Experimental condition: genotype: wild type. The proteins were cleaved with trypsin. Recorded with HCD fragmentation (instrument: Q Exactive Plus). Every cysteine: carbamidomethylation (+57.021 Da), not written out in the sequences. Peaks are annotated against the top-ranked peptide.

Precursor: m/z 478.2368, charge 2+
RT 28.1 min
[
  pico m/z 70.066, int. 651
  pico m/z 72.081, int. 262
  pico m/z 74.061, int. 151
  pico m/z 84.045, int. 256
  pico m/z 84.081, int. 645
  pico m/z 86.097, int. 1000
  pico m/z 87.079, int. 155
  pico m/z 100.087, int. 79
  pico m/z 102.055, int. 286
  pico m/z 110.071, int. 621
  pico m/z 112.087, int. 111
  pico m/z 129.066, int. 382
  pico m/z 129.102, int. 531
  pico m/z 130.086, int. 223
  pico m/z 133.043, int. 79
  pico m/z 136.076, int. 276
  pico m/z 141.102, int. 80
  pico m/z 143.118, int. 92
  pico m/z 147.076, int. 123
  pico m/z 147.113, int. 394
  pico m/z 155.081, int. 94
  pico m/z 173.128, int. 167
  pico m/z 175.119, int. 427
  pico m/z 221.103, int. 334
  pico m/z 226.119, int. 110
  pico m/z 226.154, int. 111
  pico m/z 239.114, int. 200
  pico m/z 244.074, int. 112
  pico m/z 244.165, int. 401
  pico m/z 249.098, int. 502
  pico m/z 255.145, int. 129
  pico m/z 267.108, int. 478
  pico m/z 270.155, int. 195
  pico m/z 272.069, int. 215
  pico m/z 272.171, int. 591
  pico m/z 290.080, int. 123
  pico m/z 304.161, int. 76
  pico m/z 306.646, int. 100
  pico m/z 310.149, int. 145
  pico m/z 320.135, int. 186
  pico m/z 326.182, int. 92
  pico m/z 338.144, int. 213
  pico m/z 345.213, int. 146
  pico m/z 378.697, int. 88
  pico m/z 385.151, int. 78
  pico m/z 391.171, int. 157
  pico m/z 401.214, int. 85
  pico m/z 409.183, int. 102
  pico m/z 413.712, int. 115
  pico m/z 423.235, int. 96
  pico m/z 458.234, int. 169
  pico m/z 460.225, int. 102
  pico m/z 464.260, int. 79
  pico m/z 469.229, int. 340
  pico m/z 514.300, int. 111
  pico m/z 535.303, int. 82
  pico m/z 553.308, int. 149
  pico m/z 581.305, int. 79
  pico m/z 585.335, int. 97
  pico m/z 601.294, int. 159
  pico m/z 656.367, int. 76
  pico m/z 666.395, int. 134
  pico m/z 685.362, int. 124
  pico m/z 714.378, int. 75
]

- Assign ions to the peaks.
  imm. L/I = 86.097, imm. P = 70.066, imm. K-NH3 = 84.081, imm. H = 110.071, y1-H2O = 129.102, y2 = 244.165, y1 = 147.113, precursor-H2O(2+) = 469.229, a1 = 102.055, imm. E-H2O = 84.045, y1-NH3 = 130.086, b2-H2O = 272.069, imm. T = 74.061, y5 = 553.308, y3 = 345.213, internal-AHT = 310.149, y6 = 666.395, b2 = 290.080, y7(2+) = 413.712, y2-H2O = 226.154, internal-LAHT = 423.235, y5-H2O = 535.303, imm. C(cam) = 133.043, y4-H2O = 464.260, b3-H2O = 385.151

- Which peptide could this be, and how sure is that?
  ECLAHTPK (prob. 99%)

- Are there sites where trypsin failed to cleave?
  The peptide contains none.